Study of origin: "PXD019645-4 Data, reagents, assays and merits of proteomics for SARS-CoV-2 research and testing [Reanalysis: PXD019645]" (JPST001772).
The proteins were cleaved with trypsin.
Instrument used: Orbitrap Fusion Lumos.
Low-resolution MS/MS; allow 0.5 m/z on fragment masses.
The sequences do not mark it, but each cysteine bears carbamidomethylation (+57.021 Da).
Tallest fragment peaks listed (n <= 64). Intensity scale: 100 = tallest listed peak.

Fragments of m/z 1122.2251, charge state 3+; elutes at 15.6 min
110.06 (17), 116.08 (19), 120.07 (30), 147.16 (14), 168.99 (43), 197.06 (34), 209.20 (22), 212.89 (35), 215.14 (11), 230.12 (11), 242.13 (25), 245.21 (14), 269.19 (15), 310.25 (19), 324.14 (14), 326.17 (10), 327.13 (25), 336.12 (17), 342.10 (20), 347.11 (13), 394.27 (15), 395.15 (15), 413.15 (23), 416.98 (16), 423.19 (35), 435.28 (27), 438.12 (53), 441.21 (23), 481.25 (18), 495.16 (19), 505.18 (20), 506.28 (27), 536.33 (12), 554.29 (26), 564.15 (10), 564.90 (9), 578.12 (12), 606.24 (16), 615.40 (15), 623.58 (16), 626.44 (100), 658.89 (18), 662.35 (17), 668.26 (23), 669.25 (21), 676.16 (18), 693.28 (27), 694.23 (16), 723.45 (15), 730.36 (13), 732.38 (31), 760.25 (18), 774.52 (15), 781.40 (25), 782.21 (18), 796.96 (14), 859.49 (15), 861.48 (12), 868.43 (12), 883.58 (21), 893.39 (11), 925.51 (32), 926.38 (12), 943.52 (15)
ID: EDPVLQVPTHVEEPAFLPDPNDGSLYTLGSK
Estimated confidence: 90%
Modified residues: none
Formula: C151H230N36O51
Bonds covered: 10 of 30
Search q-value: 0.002
Precursor neutral mass: 3363.653 Da
Stretches of unproven order: E1-P3, Q6-L17, P18-D19, P20-D22, S24-L25, T27-S30
Identified fragments: 147.16 -> y1; 505.18 -> y5; 668.26 -> y6; 868.43 -> y8; 925.51 -> y9; 626.44 -> y12++; 732.38 -> y14++; 342.10 -> b3; 441.21 -> b4; 554.29 -> b5; 324.14 -> b3-H2O; 423.19 -> b4-H2O; 413.15 -> a4; 781.40 -> y7 or b7; 110.06 -> immonium H; 120.07 -> immonium F; 926.38 -> y9 13C